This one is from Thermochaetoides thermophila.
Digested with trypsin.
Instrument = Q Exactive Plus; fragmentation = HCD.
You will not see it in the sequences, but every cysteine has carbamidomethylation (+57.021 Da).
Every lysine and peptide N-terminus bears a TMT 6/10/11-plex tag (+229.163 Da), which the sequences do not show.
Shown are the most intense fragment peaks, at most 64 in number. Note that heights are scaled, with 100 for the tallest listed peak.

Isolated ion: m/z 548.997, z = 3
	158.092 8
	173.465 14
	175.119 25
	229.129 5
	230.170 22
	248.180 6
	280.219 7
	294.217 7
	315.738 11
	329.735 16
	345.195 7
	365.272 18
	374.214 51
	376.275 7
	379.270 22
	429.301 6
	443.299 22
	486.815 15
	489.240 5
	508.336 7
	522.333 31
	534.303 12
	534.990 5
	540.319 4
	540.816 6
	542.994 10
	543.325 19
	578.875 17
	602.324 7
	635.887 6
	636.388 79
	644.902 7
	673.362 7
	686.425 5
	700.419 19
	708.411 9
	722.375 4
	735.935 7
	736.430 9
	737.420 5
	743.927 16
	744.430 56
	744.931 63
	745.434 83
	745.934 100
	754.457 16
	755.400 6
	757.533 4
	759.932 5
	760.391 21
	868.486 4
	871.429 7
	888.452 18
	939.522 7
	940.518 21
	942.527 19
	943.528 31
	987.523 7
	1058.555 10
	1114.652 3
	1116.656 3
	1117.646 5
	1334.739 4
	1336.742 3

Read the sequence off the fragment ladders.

A precursor at m/z 548.997 with charge 3+ means a neutral mass of 1643.969 Da.

y series, C-terminal residue first, counted from water plus a proton (19.018):
y1 175.119: +156.101 = R
y3 374.214: +199.095 = a gap that could be A + Q
y4 489.240: +115.026 = D
y5 602.324: +113.084 = L/I
y6 673.362: +71.038 = A
y7 760.391: +87.029 = S
y8 888.452: +128.061 = Q
y9 987.523: +99.071 = V
y10 1058.555: +71.032 = A
Whole peptide (MH+) minus the last y ion: 586.42 = K(+229.16) with the terminal +229.16

What the steps support is KAVQSALD(199.095 Da)R; they leave the rest open. L is written for L/I.

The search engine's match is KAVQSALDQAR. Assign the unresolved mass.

199.095 Da is QA, whose residues add up to 199.096.
Total: 1643.972 Da calculated, 1643.969 Da from the precursor.

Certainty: 99%
Fragment assignments: y(1)-NH3 at 158.09, y(1) at 175.12, y(2)-NH3 at 229.13, cleaved tag at 230.17, b(1)²⁺ at 294.22, b(2)²⁺ at 329.74, y(3) at 374.21, b(3)²⁺ at 379.27, b(4)²⁺ at 443.30, b(5)²⁺ at 486.82, y(4) at 489.24, b(6)²⁺ at 522.33, p-H2O³⁺ at 542.99, p-NH3³⁺ at 543.33, b(7)²⁺ at 578.88, y(5) at 602.32, b(8)²⁺ at 636.39, y(6) at 673.36, b(9)²⁺ at 700.42, b(10)²⁺ at 735.94, b(10)²⁺+i at 736.43, b(3) at 757.53, y(7) at 760.39, y(8)-NH3 at 871.43, y(8) at 888.45, y(9) at 987.52, y(10) at 1058.56